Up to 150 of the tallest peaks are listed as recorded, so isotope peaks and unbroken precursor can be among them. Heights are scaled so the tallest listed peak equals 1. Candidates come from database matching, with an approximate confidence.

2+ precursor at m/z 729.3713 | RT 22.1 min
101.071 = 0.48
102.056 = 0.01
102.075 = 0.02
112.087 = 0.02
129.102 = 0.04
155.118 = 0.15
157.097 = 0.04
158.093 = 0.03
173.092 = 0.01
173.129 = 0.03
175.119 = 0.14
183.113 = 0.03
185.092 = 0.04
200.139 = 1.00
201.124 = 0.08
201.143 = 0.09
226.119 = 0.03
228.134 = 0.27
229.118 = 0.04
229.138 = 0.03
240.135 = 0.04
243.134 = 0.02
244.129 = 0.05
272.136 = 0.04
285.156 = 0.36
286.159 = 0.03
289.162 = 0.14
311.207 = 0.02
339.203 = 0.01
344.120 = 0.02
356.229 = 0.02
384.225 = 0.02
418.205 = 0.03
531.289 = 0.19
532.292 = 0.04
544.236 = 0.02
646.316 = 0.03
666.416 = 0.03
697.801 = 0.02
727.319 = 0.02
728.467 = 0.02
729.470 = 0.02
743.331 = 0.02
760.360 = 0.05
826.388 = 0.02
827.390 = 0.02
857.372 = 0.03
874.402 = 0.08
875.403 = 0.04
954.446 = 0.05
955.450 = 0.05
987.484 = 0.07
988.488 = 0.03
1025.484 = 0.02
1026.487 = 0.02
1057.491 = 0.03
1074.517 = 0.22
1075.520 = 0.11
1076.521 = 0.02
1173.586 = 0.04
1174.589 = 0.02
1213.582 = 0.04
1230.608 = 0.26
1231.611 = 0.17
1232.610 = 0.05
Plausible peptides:
  [Carbamidomethyl]-AVGVSLNNDLENR (70%)
Observed mass: 1456.728 Da
Peak annotations:
175.119 y1+
289.162 y2+
418.205 y3+
531.289 y4+
646.316 y5+
760.360 y6+
874.402 y7+
987.484 y8+
1074.517 y9+
1173.586 y10+
1230.608 y11+
228.134 b2+
285.156 b3+
384.225 b4+
158.093 y1-NH3+
272.136 y2-NH3+
743.331 y6-NH3+
857.372 y7-NH3+
1057.491 y9-NH3+
1213.582 y11-NH3+
101.071 a1+
200.139 a2+
356.229 a4+
129.102 int. VG-CO
157.097 int. VG
173.129 int. SL-CO
183.113 int. SL-H2O
201.124 int. SL
226.119 int. GVS-H2O
229.118 int. DL
243.134 int. LE
244.129 int. GVS
344.120 int. NND
102.056 imm(E)
112.087 imm(R-NH3)
102.075 a1+ M+1
201.143 a2+ M+1
229.138 b2+ M+1
286.159 b3+ M+1
532.292 y4+ M+1
875.403 y7+ M+1
988.488 y8+ M+1
1075.520 y9+ M+1
1076.521 y9+ M+2
1174.589 y10+ M+1
1231.611 y11+ M+1
1232.610 y11+ M+2

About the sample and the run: Digestion was done with trypsin. Data acquired on Q Exactive.